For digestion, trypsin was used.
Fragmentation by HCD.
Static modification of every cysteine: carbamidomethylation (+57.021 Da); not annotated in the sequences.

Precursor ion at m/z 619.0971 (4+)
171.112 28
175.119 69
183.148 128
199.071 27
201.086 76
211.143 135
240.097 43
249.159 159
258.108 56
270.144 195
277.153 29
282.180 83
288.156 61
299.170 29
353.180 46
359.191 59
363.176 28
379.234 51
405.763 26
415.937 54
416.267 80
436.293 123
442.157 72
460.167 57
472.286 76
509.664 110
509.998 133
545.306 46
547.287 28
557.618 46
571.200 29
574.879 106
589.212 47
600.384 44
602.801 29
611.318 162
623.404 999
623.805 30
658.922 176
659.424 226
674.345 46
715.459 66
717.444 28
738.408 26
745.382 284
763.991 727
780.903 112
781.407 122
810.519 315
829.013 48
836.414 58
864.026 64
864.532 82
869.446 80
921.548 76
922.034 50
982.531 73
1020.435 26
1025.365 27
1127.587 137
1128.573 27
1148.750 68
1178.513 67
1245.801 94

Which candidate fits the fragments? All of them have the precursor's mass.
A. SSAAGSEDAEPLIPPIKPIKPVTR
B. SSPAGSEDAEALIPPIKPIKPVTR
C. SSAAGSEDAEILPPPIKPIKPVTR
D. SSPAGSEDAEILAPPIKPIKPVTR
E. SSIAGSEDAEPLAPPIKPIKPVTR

SSIAGSEDAEPLAPPIKPIKPVTR, choice E.

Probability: 99%
What each peak is: {"175.119": "y1", "183.148": "internal-PL-CO", "201.086": "internal-AE", "211.143": "internal-PL", "270.144": "b3-H2O", "282.180": "internal-PLA", "288.156": "b3", "359.191": "b4", "379.234": "internal-PLAP", "405.763": "y7^2+", "415.937": "y11^3+", "436.293": "internal-PPIK", "472.286": "y4", "509.664": "y14^3+", "509.998": "y14^3+ 13C", "574.879": "y10^2+", "600.384": "y5", "623.404": "y11^2+", "658.922": "y12^2+", "659.424": "y12^2+ 13C", "715.459": "y13^2+", "763.991": "y14^2+", "810.519": "y7", "864.026": "y16^2+", "864.532": "y16^2+ 13C", "921.548": "y17^2+", "1148.750": "y10", "1245.801": "y11"}